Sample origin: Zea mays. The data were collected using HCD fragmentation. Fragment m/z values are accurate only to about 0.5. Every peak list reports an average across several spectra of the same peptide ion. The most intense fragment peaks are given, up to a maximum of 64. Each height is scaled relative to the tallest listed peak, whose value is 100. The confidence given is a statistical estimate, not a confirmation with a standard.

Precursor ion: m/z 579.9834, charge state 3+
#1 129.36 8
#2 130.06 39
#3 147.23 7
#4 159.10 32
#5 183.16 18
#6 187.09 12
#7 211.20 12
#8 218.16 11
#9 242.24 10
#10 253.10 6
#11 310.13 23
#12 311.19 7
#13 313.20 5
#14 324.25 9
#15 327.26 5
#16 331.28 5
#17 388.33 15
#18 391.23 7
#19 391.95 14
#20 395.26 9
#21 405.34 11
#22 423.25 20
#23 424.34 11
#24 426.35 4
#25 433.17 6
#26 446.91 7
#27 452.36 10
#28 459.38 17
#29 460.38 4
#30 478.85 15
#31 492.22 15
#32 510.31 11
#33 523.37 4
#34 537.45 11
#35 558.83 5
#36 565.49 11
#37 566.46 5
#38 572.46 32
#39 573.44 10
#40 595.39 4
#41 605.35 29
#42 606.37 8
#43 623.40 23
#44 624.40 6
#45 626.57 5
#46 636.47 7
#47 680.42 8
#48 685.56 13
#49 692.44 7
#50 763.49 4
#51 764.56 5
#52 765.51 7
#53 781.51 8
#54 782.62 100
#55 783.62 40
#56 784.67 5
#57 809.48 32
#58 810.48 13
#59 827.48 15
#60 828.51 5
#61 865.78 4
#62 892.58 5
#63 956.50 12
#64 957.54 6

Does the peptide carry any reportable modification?
Yes, modified as follows: oxidation on M8.

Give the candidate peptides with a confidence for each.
{"DGHISLWM(+15.99)PLLAGLAK": "very high"}

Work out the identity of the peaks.
782.62: y8; 572.46: y6; 809.48: b7; 159.10: imm W; 605.35: b6-H2O; 623.40: b6; 310.13: b3; 423.25: b4; 459.38: y5; 478.85: b8(2+); 492.22: b5-H2O; 388.33: y4; 391.95: y8(2+); 685.56: y7; 810.48: b7 13C; 956.50: b8; 405.34: b7(2+) or b4-H2O; 218.16: y2; 510.31: b5; 573.44: y6 13C; 395.26: a4; 781.51: a7; 606.37: b6-H2O 13C; 147.23: y1; 624.40: b6 13C; 957.54: b8 13C; 331.28: y3; 595.39: a6; 460.38: y5 13C